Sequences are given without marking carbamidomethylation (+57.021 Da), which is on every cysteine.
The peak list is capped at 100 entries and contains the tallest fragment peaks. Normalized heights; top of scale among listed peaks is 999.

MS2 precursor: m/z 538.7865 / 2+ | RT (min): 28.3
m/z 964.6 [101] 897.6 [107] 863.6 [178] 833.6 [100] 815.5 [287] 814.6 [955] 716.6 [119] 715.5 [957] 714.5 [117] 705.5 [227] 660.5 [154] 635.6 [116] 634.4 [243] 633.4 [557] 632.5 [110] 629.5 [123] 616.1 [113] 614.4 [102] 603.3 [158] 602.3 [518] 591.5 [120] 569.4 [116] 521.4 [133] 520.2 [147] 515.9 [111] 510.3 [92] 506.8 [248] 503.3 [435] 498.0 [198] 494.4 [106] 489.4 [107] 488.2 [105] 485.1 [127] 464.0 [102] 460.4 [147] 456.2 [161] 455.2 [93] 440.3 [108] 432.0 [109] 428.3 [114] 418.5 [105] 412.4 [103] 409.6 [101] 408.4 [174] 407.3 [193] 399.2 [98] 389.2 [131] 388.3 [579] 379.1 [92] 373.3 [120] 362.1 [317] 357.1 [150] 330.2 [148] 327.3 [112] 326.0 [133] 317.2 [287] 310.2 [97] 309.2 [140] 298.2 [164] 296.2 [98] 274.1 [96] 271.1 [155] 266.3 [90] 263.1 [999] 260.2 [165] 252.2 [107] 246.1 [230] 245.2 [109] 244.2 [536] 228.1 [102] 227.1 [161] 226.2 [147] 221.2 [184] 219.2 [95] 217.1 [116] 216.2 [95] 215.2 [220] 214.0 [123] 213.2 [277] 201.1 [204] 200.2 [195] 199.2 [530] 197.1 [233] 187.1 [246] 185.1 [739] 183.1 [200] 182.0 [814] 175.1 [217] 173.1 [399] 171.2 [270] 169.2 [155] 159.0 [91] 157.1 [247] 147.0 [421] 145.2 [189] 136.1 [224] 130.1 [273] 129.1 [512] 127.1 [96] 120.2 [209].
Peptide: DM[Oxidation]VLVDAGLK (confident, 99%)
Modifications: oxidation on M2 | Molecular formula: C46H81N11O16S | Precursor mass error: +0.1 ppm | Matched intensity: 31% | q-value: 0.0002 | Protein match: Small ribosomal subunit protein bS1 (rpsA, P57395) | Protein positions: 34-43
Matched peaks: 129.1 = y1-18, 147.0 = y1, 260.2 = y2, 263.1 = b2, 317.2 = y3, 362.1 = b3, 388.3 = y4, 389.2 = y4 M+1, 503.3 = y5, 602.3 = y6, 603.3 = y6 M+1, 715.5 = y7, 716.6 = y7 M+1, 814.6 = y8, 815.5 = y8 M+1

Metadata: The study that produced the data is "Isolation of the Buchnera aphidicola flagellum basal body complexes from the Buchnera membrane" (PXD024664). Organism: Buchnera aphidicola str. APS (Acyrthosiphon pisum). Digestion of the proteins employed trypsin. Spectrometer: Orbitrap Fusion. Fragment tolerance: 0.5 m/z.